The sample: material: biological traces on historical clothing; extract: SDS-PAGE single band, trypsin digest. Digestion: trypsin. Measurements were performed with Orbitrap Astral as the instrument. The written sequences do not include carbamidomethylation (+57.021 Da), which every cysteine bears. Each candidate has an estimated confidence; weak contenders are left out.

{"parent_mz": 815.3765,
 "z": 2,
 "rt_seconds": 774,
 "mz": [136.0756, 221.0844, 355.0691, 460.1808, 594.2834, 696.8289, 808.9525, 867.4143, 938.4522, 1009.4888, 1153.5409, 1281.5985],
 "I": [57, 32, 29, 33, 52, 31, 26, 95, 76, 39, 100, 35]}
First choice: YGQGAGSAASSVSSASSR
Confidence: strong
Molecular formula: C64H104N22O28 | Matched intensity: 80% | Backbone bonds with an ion: 6 of 17 | Precursor neutral mass: 1628.738 Da | Termini: one end was not made by the enzyme
Assignments: 136.0756 [imm. Y] | 460.1808 [b5-NH3] | 594.2834 [y6] | 867.4143 [y9] | 938.4522 [y10] | 1009.4888 [y11] | 1153.5409 [y13] | 1281.5985 [y15]